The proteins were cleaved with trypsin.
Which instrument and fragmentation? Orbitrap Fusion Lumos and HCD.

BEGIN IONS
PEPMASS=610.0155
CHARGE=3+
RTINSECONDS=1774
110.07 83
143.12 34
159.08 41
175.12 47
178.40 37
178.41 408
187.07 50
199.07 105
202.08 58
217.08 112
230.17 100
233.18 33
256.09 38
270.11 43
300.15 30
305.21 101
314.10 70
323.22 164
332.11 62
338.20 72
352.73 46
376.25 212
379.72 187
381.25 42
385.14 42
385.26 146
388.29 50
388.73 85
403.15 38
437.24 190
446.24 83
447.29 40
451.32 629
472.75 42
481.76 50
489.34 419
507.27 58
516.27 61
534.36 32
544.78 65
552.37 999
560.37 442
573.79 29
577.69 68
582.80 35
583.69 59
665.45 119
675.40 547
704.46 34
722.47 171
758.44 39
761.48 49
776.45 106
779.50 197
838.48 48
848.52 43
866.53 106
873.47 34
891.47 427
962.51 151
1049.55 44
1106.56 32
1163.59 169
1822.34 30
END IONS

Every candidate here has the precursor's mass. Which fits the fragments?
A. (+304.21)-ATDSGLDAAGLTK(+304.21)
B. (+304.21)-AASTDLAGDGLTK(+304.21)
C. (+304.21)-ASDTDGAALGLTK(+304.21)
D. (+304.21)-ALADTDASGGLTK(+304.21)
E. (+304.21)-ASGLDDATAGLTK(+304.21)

D: (+304.21)-ALADTDASGGLTK(+304.21). Series b and y, matched ions: 7 for A, 8 for B, 7 for C, 16 for D and 7 for E.

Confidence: 99%
Fragment ions: 159.08 = int AS | 187.07 = int AD | 199.07 = int DT-H2O | 202.08 = int SGG | 217.08 = int DT | 300.15 = int LAD | 305.21 = cleaved tag | 314.10 = int DTD-H2O | 332.11 = int DTD | 352.73 = y(4)-H2O 2+ | 376.25 = b(1) | 381.25 = y(5)-H2O 2+ | 403.15 = int ADTD | 451.32 = y(1) | 489.34 = b(2) | 534.36 = y(2)-H2O | 552.37 = y(2) | 560.37 = b(3) | 665.45 = y(3) | 675.40 = b(4) | 704.46 = y(4)-H2O | 722.47 = y(4) | 758.44 = b(5)-H2O | 761.48 = y(5)-H2O | 776.45 = b(5) | 779.50 = y(5) | 848.52 = y(6)-H2O | 866.53 = y(6) | 873.47 = b(6)-H2O | 891.47 = b(6) | 962.51 = b(7) | 1049.55 = b(8) | 1106.56 = b(9) | 1163.59 = b(10)